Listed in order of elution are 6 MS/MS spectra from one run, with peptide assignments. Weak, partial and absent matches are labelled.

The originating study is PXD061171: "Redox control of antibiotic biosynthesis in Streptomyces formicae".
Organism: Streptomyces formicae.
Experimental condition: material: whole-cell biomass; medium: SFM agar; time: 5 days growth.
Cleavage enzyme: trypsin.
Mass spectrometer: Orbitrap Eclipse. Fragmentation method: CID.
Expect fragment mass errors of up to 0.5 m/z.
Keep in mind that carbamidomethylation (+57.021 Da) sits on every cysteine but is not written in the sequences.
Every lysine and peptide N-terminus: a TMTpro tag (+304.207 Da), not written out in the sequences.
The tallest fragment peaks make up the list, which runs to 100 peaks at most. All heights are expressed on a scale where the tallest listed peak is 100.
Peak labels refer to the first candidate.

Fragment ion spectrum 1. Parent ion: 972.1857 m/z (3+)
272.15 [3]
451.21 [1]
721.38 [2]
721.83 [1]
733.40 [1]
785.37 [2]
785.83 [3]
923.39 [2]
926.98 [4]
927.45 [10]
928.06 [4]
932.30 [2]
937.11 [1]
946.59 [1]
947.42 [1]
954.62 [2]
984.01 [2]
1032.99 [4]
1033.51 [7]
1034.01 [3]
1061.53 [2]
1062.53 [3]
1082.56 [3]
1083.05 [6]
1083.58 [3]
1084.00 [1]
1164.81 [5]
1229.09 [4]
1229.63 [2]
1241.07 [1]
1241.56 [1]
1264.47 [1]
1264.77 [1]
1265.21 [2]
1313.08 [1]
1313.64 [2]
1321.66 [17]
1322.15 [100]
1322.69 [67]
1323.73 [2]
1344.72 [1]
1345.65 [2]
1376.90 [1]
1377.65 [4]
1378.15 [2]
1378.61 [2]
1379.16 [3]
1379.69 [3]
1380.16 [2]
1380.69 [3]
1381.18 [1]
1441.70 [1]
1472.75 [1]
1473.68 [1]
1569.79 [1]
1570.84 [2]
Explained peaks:
ion	m/z
b22²⁺	1322.15
b17²⁺	1033.51
b20²⁺	1229.09
b7-NH3	1083.58
y2	272.15
b12²⁺	785.83
y20²⁺	1062.53
y9	1061.53
y11-H2O	1229.63
y14	1472.75
y12	1344.72
y14 isotope	1473.68
Best candidate: EWLGRPGLVEGAPADLVVYEADPR as its M+1 isotope
Certainty: 99%
Neutral mass: 2913.535 Da (M+1 peak); Order not fixed by the main ion series: E1-G4, R5-E10, G11-A12, P13-D15, L16-V17, V18-E20, A21-D22, P23-R24

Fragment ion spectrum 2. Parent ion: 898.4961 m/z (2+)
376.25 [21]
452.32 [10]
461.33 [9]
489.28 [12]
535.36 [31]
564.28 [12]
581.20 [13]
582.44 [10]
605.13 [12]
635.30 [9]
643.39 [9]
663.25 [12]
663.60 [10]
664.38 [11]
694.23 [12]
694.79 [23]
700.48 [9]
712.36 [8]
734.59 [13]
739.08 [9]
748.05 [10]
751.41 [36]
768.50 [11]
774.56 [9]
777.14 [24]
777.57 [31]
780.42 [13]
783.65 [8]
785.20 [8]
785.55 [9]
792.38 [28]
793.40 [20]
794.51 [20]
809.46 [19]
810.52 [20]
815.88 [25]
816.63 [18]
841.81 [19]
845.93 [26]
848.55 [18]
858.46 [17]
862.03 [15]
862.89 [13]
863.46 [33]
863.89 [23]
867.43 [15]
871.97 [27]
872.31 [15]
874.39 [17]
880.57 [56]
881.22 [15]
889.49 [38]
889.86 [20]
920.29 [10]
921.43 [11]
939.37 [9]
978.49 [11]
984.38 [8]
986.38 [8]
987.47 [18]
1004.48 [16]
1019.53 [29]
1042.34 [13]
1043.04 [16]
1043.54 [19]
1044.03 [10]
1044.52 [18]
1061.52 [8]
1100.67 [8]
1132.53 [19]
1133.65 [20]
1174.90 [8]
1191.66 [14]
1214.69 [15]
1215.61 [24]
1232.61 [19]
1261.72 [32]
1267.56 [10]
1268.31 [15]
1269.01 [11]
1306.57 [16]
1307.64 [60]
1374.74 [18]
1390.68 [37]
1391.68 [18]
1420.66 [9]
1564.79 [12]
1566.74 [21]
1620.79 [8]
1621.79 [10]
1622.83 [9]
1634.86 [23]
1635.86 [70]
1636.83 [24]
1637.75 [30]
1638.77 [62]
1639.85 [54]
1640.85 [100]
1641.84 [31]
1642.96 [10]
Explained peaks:
ion	m/z
parent-H2O²⁺	889.49
y12	1390.68
b9	1261.72
y6	777.57
y4	535.36
b7	1019.53
b5	792.38
y10-NH3	1215.61
y9	1133.65
b8	1132.53
y10	1232.61
y12 isotope	1391.68
b10	1374.74
y8-NH3	987.47
y7-H2O	858.46
y8	1004.48
b11	1564.79
b3	564.28
b4	663.25
b6	920.29
b12	1621.79
a4	635.30
b12 isotope	1622.83
Best candidate: TGTVEQVLELW[Trp->Kynurenin]GR
Certainty: 90%
Neutral mass: 1794.978 Da; Order not fixed by the main ion series: G2-T3

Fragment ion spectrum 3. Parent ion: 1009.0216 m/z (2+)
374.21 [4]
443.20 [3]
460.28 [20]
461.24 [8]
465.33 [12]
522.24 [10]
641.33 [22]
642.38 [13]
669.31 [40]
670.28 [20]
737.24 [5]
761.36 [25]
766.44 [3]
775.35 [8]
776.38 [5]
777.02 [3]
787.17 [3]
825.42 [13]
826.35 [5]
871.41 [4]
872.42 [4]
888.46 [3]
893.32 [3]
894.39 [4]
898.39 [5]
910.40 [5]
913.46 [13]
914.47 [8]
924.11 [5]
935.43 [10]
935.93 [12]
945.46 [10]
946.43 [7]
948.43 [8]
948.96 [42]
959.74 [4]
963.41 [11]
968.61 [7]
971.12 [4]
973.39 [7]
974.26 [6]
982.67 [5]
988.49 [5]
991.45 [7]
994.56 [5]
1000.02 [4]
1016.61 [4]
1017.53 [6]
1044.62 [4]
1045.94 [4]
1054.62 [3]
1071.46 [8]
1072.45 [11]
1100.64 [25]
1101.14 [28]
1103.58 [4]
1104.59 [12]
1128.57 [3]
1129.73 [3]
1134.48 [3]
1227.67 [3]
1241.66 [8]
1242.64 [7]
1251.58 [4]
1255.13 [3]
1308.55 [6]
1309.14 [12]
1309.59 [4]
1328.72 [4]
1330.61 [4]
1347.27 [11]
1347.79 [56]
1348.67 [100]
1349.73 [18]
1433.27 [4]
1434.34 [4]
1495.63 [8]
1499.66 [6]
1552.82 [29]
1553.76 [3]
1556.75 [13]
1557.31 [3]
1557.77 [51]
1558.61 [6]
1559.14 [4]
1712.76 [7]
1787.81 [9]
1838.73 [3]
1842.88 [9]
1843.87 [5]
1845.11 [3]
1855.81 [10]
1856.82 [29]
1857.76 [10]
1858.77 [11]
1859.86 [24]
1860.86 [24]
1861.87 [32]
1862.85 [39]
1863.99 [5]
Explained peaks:
ion	m/z
y12	1347.79
b3	669.31
a3	641.33
b3 isotope	670.28
y3	460.28
b12	1556.75
b5	913.46
b1	465.33
b2	522.24
y8	945.46
b7	1071.46
b5 isotope	914.47
y6	775.35
b9	1241.66
y3 isotope	461.24
b9 isotope	1242.64
y8 isotope	946.43
y10	1103.58
y12-NH3	1330.61
b10	1328.72
y7-NH3	871.41
y9	1016.61
b8	1128.57
b4	766.44
y7	888.46
y3-NH3	443.20
Best candidate: CGFPFSAGLSLDWVR as its M+1 isotope
Certainty: 99%
Neutral mass: 2016.029 Da (M+1 peak); Order not fixed by the main ion series: L11-D12, W13-R15

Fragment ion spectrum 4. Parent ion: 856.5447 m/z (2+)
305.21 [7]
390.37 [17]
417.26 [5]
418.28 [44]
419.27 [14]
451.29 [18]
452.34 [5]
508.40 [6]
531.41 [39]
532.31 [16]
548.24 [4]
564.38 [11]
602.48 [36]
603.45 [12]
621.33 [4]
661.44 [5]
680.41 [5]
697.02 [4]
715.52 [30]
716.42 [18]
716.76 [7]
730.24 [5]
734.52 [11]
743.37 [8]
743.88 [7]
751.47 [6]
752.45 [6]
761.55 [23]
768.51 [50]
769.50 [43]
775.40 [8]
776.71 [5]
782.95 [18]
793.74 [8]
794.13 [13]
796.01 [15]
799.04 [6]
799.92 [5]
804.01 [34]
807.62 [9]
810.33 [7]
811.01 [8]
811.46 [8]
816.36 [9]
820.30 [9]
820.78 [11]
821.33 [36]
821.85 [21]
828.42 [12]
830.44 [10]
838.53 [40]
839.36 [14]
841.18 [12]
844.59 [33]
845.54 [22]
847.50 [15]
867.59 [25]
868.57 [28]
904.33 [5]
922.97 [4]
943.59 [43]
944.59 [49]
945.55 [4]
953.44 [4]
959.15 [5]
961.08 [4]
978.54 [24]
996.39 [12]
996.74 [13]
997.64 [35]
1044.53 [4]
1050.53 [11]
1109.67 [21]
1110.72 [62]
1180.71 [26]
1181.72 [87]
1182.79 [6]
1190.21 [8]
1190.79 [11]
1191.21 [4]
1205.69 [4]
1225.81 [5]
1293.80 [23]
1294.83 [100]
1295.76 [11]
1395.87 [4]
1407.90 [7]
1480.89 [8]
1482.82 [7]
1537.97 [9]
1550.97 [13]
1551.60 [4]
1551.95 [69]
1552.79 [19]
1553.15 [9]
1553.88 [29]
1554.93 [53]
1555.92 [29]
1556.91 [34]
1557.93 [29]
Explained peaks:
ion	m/z
y8	768.51
b1	418.28
b6	943.59
b2	531.41
b3	602.48
b5	844.59
b4	715.52
y12	1180.71
y9	867.59
y13	1293.80
b5 isotope	845.54
y11	1109.67
a1	390.37
b2 isotope	532.31
b1 isotope	419.27
y10	996.74
b3 isotope	603.45
y8-NH3	751.47
Best candidate: LLALEVPLAGLAAR as its M+1 isotope
Certainty: 85%
Neutral mass: 1711.075 Da (M+1 peak); Order not fixed by the main ion series: P7-R14

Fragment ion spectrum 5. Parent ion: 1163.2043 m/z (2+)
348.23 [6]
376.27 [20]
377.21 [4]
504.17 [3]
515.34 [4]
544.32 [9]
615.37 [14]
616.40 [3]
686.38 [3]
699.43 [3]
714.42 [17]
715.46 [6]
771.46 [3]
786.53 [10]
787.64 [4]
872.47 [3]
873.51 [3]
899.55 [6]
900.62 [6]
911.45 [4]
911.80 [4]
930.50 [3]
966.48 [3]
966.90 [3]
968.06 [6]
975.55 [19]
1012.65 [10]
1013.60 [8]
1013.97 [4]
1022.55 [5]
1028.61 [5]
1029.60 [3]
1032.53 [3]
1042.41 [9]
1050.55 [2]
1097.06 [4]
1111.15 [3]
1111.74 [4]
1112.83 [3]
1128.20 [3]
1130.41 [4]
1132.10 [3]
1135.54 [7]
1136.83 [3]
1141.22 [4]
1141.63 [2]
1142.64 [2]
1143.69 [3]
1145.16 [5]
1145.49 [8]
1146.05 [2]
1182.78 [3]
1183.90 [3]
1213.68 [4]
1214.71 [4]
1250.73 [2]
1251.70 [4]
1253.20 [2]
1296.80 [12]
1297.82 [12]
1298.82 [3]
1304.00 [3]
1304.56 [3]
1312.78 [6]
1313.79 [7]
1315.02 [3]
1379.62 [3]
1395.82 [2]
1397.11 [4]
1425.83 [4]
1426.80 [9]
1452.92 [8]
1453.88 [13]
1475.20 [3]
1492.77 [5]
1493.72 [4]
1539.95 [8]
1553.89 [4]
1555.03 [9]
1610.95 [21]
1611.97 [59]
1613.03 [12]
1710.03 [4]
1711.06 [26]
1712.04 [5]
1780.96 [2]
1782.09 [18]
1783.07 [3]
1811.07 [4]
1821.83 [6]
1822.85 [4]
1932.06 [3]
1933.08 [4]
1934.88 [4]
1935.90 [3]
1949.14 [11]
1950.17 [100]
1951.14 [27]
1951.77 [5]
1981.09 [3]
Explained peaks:
ion	m/z
y21	1950.17
y17	1611.97
y21 isotope	1951.14
y18	1711.06
b1	376.27
y21²⁺	975.55
y19	1782.09
b5	714.42
b4	615.37
y15	1453.88
b12-NH3	1296.80
y17 isotope	1613.03
y13	1297.82
y8	786.53
y10	1012.65
y16	1555.03
b3	544.32
b13	1426.80
b14	1539.95
b12	1313.79
b5 isotope	715.46
a1	348.23
y9	899.55
y18 isotope	1712.04
b9	1028.61
b17	1811.07
y5	515.34
b1 isotope	377.21
b11	1214.71
y8 isotope	787.64
y11	1111.74
y21-NH3	1933.08
b6	771.46
b4 isotope	616.40
y11 isotope	1112.83
y12	1182.78
b9 isotope	1029.60
b19	1981.09
b10	1143.69
y13 isotope	1298.82
y7	699.43
b7	872.47
a5	686.38
Best candidate: APAAVGTGVN[Deamidated]AVLLSALGLAVR
Certainty: 70%
Next best: APAAVGTGVNAVLLSALGLAVR as its M+1 isotope (20%)
Neutral mass: 2324.394 Da

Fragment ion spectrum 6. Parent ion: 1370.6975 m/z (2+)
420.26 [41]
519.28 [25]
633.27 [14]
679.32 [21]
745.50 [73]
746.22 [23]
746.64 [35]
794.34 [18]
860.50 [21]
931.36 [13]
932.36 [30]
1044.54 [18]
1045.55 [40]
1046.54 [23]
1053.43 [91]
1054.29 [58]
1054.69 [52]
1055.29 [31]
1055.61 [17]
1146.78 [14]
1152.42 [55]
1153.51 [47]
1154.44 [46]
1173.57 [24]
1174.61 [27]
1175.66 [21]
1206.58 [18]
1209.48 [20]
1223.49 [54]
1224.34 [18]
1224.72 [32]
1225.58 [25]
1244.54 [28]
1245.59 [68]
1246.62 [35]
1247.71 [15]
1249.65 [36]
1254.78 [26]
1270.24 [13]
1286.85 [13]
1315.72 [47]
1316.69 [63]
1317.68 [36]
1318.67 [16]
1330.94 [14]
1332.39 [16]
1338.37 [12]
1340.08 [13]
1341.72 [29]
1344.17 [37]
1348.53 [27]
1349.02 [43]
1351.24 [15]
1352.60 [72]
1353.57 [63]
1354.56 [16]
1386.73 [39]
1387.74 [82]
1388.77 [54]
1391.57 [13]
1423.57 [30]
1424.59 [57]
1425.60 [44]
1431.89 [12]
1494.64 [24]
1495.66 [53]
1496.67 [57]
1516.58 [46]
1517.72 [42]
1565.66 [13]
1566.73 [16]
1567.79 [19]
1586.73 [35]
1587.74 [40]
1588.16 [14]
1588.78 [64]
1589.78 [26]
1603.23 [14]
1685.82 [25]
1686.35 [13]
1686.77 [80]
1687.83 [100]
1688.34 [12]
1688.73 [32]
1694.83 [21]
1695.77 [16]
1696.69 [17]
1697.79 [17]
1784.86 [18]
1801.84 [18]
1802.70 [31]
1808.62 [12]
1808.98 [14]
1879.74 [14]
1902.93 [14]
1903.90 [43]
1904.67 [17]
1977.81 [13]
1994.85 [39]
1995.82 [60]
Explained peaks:
ion	m/z
b7	1053.43
y7	745.50
b10	1352.60
b10 isotope	1353.57
b7 isotope	1054.29
b8	1152.42
b9	1223.49
b8 isotope	1153.51
y13	1315.72
b1	420.26
y16 isotope	1587.74
y14	1386.73
y16	1586.73
b11	1423.57
y12	1244.54
y17	1685.82
b2	519.28
y11	1173.57
b12	1494.64
b14	1694.83
y8	860.50
b3	679.32
b9 isotope	1224.34
y10	1044.54
y16²⁺	794.34
b14 isotope	1695.77
y9	931.36
b13	1565.66
Best candidate: DVCGTTDVAEAAAELADLATATLR as its M+2 isotope
Certainty: 99%
Neutral mass: 2739.380 Da (M+2 peak); Order not fixed by the main ion series: G4-D7, L18-R24